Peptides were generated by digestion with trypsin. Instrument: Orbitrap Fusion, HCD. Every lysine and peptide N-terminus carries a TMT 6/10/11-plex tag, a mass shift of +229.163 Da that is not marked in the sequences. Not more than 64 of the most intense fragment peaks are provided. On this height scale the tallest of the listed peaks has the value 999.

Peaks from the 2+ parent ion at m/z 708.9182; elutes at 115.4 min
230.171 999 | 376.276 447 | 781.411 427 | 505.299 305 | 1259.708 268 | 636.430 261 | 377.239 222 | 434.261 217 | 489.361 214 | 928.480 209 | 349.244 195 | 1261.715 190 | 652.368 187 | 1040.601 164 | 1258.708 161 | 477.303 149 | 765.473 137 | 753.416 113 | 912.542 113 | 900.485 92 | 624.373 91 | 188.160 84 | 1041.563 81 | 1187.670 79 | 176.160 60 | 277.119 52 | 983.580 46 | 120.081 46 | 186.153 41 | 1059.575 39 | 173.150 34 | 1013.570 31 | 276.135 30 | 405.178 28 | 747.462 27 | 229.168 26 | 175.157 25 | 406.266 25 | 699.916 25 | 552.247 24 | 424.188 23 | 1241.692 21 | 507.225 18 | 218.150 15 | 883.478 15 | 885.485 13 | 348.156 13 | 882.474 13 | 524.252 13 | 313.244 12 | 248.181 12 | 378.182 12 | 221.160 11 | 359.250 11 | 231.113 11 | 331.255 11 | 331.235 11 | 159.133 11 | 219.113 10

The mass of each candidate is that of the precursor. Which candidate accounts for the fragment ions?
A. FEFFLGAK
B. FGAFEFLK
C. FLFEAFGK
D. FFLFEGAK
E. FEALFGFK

B - FGAFEFLK. Ion matches (b and y): 4 for A, 14 for B, 4 for C, 4 for D and 4 for E.

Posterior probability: 0.99
Identified fragments:
* 120.081 = imm(F)
* 219.113 = AF internal
* 230.171 = whole tag
* 276.135 = GAF internal
* 277.119 = FE internal
* 348.156 = AFE internal
* 349.244 = a1
* 359.250 = y1-NH3
* 376.276 = y1
* 377.239 = b1
* 405.178 = GAFE internal
* 406.266 = a2
* 424.188 = FEF internal
* 434.261 = b2
* 477.303 = a3
* 489.361 = y2
* 505.299 = b3
* 624.373 = a4
* 636.430 = y3
* 652.368 = b4
* 699.916 = parent-H2O²⁺
* 747.462 = y4-H2O
* 753.416 = a5
* 765.473 = y4
* 781.411 = b5
* 900.485 = a6
* 912.542 = y5
* 928.480 = b6
* 983.580 = y6
* 1013.570 = a7
* 1040.601 = y7
* 1041.563 = b7